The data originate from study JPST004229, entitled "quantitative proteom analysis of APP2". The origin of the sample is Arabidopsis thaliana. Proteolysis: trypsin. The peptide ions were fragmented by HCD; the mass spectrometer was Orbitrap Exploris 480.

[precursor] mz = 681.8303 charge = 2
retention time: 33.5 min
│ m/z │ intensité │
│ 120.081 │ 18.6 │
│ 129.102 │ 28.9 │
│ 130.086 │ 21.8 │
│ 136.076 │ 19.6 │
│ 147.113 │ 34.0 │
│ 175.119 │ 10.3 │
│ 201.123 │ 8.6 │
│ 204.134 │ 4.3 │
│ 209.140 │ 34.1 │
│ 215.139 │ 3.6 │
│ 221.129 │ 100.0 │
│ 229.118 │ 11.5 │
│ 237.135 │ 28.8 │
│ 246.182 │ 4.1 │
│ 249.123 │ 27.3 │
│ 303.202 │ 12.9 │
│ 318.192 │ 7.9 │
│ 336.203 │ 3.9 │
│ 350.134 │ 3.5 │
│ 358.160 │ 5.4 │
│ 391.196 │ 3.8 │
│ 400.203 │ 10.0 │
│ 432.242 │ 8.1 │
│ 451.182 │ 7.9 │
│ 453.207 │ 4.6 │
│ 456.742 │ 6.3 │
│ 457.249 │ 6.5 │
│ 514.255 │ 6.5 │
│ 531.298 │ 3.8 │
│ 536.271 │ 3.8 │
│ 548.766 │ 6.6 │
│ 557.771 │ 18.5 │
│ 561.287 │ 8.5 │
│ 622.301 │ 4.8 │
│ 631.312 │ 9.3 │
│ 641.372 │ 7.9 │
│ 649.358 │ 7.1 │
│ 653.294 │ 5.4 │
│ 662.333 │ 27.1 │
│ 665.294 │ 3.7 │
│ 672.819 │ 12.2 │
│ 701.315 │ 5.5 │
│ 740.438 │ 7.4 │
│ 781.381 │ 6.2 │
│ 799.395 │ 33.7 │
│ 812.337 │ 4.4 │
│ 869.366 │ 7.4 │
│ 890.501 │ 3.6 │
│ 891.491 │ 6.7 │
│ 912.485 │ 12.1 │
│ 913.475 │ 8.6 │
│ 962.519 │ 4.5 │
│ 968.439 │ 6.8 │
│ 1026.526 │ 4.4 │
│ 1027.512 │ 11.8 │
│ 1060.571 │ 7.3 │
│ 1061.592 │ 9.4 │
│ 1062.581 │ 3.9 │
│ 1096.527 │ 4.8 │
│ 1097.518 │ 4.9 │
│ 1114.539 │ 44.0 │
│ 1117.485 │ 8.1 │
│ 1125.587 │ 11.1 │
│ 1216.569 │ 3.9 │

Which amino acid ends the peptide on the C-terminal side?
That is lysine (K).

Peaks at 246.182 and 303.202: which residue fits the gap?
Subtraction gives 57.020, which matches the residue mass of glycine (G) (57.021).

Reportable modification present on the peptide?
No, none to report.

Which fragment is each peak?
- 147.113: y1
- 246.182: y2
- 303.202: y3
- 432.242: y4
- 561.287: y5
- 662.333: y6
- 799.395: y7
- 400.203: y7²⁺
- 912.485: y8
- 456.742: y8²⁺
- 1027.512: y9
- 514.255: y9²⁺
- 1114.539: y10
- 557.771: y10²⁺
- 631.312: y11²⁺
- 249.123: b2
- 451.182: b4
- 701.315: b6
- 1117.485: b10
- 1216.569: b11
- 129.102: y1-H2O
- 130.086: y1-NH3
- 781.381: y7-H2O
- 391.196: y7-H2O²⁺
- 1096.527: y10-H2O
- 1097.518: y10-NH3
- 548.766: y10-H2O²⁺
- 622.301: y11-H2O²⁺
- 221.129: a2
- 672.819: p-H2O²⁺
- 201.123: int. DL-CO
- 229.118: int. DL
- 350.134: int. FSD
- 453.207: int. SDLH
- 120.081: immonium F

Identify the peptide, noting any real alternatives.
TFSDLHTEEGVK
ID confidence: 0.99